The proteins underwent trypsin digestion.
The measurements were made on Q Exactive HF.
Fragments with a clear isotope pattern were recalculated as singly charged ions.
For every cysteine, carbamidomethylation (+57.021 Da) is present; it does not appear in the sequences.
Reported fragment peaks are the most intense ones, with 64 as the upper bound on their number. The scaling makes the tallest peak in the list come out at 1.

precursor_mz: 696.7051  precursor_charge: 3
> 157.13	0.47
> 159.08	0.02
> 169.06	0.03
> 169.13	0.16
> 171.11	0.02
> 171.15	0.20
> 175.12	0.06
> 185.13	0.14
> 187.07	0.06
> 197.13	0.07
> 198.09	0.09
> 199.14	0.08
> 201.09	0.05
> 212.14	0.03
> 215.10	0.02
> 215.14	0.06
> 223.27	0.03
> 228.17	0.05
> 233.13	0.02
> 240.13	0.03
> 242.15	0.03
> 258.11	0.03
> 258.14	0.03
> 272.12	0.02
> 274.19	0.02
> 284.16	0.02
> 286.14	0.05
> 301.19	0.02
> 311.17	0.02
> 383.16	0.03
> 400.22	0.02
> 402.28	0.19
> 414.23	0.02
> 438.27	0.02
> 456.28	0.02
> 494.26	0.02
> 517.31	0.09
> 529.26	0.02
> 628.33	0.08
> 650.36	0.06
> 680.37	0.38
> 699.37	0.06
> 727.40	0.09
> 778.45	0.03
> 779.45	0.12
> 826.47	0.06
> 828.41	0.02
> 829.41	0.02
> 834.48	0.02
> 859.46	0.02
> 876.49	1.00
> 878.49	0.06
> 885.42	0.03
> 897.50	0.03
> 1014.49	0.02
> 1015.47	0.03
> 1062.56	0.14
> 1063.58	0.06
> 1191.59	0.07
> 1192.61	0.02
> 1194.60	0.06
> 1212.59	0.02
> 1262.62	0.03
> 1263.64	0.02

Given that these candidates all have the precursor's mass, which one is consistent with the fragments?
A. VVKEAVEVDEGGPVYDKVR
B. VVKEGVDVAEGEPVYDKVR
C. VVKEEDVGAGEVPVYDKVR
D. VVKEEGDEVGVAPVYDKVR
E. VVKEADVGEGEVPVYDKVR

B.

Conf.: 0.99
Peaks accounted for: 175.12 -> y1 | 274.19 -> y2 | 402.28 -> y3 | 517.31 -> y4 | 680.37 -> y5 | 779.45 -> y6 | 876.49 -> y7 | 1062.56 -> y9 | 1191.59 -> y10 | 1262.62 -> y11 | 199.14 -> b2 | 456.28 -> b4 | 727.40 -> b7 | 826.47 -> b8 | 897.50 -> b9 | 1212.59 -> b12 | 859.46 -> y7-NH3 | 494.26 -> y8-H2O++ | 438.27 -> b4-H2O | 1194.60 -> b12-H2O | 171.15 -> a2 | 159.08 -> EG-CO internal | 169.06 -> EG-H2O internal | 169.13 -> PV-CO internal | 171.11 -> VA internal | 187.07 -> EG internal | 197.13 -> PV internal | 201.09 -> AE internal | 215.10 -> VD internal | 228.17 -> VK internal | 240.13 -> KE-H2O internal | 258.11 -> AEG internal | 258.14 -> KE internal | 272.12 -> GVD internal | 414.23 -> VKEG internal